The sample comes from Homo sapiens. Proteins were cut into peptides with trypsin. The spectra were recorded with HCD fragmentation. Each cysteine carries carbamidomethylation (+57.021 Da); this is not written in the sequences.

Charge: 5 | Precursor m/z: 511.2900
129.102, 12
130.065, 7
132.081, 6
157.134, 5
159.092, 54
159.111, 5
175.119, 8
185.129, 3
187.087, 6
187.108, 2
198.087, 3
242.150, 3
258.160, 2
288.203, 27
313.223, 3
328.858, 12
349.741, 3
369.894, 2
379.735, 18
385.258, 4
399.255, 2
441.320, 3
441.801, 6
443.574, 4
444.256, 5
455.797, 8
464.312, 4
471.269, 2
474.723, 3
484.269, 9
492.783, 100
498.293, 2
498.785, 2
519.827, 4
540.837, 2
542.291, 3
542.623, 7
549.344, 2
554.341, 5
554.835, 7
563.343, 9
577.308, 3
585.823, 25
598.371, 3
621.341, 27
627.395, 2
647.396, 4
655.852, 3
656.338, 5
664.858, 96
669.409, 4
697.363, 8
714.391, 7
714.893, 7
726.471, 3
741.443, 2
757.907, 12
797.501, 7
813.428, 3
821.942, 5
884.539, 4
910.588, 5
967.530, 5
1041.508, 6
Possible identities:
- KLAKWVAIQSVSAWPEKRGEIR, good
Elemental formula: C117H190N34O30 | Cleavages seen: 16 of 21 | Protein: Cytosolic non-specific dipeptidase (CNDP2, Q96KP4) | Location: 21-42 | Observed mass: 2551.414 Da | Order not fixed by the main ion series: K1-A3, K17-E20
Peak identities:
| m/z | ion |
|---|---|
| 157.134 | LA-CO internal |
| 159.092 | Imm-W |
| 159.111 | SV-CO internal |
| 175.119 | y1 |
| 185.129 | LA internal |
| 187.108 | SV internal |
| 242.150 | IQ internal |
| 288.203 | y2 |
| 313.223 | b3 |
| 328.858 | y8+++ |
| 379.735 | y6++ |
| 399.255 | b7++ |
| 441.320 | b4 |
| 443.574 | y11+++ |
| 444.256 | y7++ |
| 455.797 | b8++ |
| 471.269 | EKRG internal |
| 484.269 | y8-NH3++ |
| 492.783 | y8++ |
| 519.827 | b9++ |
| 554.341 | b10-H2O++ |
| 554.835 | b10-NH3++ |
| 563.343 | b10++ |
| 577.308 | y9-NH3++ |
| 585.823 | y9++ |
| 621.341 | y10++ |
| 627.395 | b5 |
| 655.852 | y11-H2O++ |
| 656.338 | y11-NH3++ |
| 664.858 | y11++ |
| 697.363 | PEKRGE internal |
| 714.391 | y12++ |
| 714.893 | y12++ isotope |
| 726.471 | b6 |
| 741.443 | y6-NH3 |
| 757.907 | y13++ |
| 797.501 | b7 |
| 813.428 | y14-NH3++ |
| 821.942 | y14++ |
| 910.588 | b8 |
| 967.530 | y8-NH3 |